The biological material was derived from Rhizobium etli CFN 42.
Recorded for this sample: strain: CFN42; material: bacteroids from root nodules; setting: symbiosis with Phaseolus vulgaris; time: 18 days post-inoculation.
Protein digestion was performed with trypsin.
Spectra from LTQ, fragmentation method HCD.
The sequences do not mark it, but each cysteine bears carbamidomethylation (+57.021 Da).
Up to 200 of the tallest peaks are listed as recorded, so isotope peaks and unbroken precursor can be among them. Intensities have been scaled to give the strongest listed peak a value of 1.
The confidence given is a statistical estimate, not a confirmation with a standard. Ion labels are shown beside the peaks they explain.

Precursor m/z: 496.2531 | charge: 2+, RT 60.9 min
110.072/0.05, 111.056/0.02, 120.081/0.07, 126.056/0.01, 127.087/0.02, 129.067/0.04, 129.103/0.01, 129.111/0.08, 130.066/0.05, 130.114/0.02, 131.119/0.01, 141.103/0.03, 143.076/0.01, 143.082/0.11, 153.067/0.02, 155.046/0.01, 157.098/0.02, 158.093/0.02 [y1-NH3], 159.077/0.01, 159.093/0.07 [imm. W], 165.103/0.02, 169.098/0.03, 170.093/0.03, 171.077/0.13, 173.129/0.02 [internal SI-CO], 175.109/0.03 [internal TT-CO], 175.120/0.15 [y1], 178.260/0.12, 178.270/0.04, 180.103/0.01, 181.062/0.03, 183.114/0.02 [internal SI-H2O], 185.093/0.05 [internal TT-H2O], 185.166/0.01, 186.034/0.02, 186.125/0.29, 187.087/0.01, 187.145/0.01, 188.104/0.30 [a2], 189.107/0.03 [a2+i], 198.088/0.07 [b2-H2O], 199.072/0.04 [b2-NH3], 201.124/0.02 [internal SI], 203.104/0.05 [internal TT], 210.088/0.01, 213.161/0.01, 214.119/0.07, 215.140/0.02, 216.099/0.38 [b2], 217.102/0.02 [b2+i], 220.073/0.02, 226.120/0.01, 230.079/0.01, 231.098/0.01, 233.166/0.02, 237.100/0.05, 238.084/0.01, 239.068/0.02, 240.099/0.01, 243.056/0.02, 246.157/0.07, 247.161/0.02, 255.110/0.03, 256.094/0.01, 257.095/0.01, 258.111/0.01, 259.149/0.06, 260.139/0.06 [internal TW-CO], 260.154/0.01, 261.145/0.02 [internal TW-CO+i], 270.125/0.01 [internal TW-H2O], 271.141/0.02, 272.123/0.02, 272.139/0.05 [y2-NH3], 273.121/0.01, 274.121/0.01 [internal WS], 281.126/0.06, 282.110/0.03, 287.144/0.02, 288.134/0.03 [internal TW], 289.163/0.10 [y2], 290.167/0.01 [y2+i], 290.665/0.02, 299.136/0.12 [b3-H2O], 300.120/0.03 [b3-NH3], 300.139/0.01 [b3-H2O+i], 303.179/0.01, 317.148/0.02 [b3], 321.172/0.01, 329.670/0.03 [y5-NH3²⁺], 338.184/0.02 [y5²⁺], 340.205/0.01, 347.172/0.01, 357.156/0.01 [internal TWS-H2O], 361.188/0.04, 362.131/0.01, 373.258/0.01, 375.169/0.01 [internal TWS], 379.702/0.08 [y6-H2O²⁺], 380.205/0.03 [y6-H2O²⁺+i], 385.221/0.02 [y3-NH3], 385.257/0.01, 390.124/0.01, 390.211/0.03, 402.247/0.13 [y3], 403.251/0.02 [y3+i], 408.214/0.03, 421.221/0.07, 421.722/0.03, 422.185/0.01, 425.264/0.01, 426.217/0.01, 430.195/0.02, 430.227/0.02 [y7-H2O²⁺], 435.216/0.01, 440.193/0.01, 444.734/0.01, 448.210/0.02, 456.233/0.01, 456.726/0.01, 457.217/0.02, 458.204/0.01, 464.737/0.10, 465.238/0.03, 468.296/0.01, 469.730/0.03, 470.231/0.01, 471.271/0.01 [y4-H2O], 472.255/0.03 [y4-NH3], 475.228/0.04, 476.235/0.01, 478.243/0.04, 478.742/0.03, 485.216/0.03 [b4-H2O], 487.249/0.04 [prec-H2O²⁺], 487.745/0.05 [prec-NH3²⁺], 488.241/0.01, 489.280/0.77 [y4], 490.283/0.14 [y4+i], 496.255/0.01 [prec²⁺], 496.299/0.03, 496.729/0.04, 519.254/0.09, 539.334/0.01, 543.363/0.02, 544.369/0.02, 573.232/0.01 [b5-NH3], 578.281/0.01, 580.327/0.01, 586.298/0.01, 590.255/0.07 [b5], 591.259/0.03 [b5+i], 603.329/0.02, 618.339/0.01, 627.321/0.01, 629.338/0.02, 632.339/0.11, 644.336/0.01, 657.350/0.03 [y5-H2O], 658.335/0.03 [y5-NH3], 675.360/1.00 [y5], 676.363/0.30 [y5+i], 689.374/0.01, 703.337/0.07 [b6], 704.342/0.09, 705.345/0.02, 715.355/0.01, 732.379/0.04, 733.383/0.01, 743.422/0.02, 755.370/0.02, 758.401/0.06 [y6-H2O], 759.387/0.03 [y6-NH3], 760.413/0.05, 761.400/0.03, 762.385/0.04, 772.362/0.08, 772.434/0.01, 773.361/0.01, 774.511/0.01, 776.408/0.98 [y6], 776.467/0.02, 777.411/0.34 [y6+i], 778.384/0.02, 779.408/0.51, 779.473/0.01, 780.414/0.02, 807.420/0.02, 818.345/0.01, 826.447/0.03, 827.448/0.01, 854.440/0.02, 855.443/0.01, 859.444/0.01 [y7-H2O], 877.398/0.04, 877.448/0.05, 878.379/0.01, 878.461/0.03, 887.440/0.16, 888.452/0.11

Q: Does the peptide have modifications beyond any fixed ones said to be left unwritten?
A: Nope.

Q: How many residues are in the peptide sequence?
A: Peptide length = 8 residues.

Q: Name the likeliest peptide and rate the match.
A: {"NTTWSINR": 0.99}

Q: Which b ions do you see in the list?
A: b2, b3, b5 and b6.

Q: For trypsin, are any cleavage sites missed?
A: No.

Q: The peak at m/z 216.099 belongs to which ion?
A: The signal at m/z 216.099 corresponds to b2, namely the first 2 residues (NT), charge 1+.

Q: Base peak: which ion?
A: m/z 675.360, ion y5, the last 5 residues (WSINR), charge 1+.